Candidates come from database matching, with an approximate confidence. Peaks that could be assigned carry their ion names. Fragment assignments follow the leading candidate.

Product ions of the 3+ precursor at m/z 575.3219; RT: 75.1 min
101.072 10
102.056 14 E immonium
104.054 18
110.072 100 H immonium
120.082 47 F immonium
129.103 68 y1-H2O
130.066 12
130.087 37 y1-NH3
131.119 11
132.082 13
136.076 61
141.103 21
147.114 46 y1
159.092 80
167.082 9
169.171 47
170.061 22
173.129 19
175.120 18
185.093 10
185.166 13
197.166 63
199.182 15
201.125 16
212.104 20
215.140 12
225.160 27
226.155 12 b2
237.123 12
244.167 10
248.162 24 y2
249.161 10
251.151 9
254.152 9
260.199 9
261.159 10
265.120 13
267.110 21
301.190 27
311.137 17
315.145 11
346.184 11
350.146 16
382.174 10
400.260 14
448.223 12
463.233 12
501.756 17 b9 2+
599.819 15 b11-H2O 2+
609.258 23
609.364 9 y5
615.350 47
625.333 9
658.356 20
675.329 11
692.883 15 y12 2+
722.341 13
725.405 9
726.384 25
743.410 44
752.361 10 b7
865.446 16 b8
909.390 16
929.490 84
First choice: KPNPGEELHITFITK, probability 99%
Monoisotopic mass: 1722.9305 Da | Precursor mass error: +7.8 ppm | Intensity explained: 29% | Backbone bonds with an ion: 8 of 14 | Protein match: Adrenodoxin (YAH1, A0A1D8PJS2) | Species: Candida albicans | Order taken from the database: K1-P2, P4-E7, T11-I13

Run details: The specimen is from Candida albicans. Recorded for this sample: material: isolated mitochondria; extract: FASP trypsin digest. Digest: trypsin. Fragmentation: HCD; instrument: LTQ Orbitrap Elite.